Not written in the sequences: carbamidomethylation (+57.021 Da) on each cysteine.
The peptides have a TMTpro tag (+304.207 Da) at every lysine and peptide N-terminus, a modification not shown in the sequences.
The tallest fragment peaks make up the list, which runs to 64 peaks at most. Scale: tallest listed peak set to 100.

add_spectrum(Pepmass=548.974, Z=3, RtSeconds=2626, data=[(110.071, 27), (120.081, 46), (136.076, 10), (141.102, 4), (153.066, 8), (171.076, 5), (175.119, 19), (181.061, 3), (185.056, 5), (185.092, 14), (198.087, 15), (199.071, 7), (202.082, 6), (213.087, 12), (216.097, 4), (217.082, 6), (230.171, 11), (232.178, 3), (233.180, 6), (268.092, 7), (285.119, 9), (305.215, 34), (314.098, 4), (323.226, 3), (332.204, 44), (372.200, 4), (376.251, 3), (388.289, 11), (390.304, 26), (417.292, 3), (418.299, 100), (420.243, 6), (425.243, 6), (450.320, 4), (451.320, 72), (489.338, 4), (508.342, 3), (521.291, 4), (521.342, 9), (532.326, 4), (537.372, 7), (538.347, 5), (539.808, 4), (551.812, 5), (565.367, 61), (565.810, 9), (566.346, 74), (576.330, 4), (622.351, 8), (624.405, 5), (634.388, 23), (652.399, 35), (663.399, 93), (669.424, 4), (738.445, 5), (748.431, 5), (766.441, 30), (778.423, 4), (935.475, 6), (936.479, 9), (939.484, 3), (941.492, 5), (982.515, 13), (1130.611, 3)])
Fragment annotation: [(451.320, "y1"), (566.346, "y2"), (663.399, "y3"), (332.204, "y3++"), (778.423, "y4"), (418.299, "b1"), (565.367, "b2"), (652.399, "b3"), (766.441, "b4"), (982.515, "b6"), (634.388, "b3-H2O"), (748.431, "b4-H2O"), (390.304, "a1"), (537.372, "a2"), (624.405, "a3"), (738.445, "a4"), (185.092, "internal-DP-CO"), (198.087, "internal-NT-H2O"), (199.071, "internal-TD-H2O"), (202.082, "internal-SN"), (213.087, "internal-DP"), (216.097, "internal-NT"), (217.082, "internal-TD"), (120.081, "imm. F"), (305.215, "intact tag")]
Top candidate: IFSNTDPDK (confidence 0.99)
Modified residues: only the fixed ones; Elemental formula: C61[13C]14H119N13[15N]4O23; Calculated mass: 1643.9016 Da; Cleavages seen: 8 of 8; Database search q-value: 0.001; Protein: Endoribonuclease LACTB2 (LACTB2, Q53H82); Protein's organism: Homo sapiens; Residues the ladder does not order: none

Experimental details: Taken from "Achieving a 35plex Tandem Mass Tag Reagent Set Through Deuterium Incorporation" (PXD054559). The biological source of the sample is Homo sapiens. Experimental condition: material: cells. The digest was prepared with trypsin. Frag. method: HCD.